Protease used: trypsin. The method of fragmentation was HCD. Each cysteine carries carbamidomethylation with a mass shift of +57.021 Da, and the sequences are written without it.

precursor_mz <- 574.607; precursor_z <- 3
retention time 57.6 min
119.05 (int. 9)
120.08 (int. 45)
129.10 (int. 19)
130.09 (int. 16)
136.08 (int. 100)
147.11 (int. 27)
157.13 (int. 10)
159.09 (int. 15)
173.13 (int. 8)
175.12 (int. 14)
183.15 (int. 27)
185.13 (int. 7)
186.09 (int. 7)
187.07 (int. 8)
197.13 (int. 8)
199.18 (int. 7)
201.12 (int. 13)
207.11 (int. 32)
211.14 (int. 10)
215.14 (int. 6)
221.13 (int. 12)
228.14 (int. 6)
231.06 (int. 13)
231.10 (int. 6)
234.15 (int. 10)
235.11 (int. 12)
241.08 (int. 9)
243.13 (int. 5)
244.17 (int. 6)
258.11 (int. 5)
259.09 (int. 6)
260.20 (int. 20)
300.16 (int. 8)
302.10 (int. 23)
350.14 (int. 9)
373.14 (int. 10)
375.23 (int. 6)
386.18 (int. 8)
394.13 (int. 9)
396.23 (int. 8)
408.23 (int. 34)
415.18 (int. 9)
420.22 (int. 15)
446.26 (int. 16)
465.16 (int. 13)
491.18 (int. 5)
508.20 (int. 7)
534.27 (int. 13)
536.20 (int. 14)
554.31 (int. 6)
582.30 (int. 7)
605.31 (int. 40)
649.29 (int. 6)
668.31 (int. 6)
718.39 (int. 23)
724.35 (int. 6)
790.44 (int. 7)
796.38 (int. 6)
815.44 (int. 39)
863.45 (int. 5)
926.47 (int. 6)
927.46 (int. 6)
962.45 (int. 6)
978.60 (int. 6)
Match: AYDDAIEEPLANWSK [almost certain]
Modified residues: none; Elemental formula: C77H112N18O27; Calculated mass: 1720.7944 Da; Explained intensity: 72%; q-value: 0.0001; Residues the ladder does not order: A1-Y2
Explained peaks: 129.10 = y1-H2O; 130.09 = y1-NH3; 136.08 = Y immonium; 147.11 = y1; 157.13 = int. AI-CO; 159.09 = W immonium; 183.15 = int. PL-CO; 185.13 = int. AI; 186.09 = int. AN; 187.07 = int. DA; 207.11 = a2; 211.14 = int. PL; 215.14 = int. IE-CO; 231.06 = int. DD; 231.10 = int. EE-CO; 234.15 = y2; 235.11 = b2; 241.08 = int. EE-H2O; 243.13 = int. IE; 259.09 = int. EE; 300.16 = int. DAI; 302.10 = int. DDA; 350.14 = b3; 394.13 = int. YDD; 396.23 = int. PLAN; 408.23 = y7++; 415.18 = int. DDAI; 420.22 = y3; 465.16 = b4; 508.20 = a5; 534.27 = y4; 536.20 = b5; 582.30 = int. PLANW; 605.31 = y5; 649.29 = b6; 718.39 = y6; 815.44 = y7; 926.47 = y8-H2O; 927.46 = y8-NH3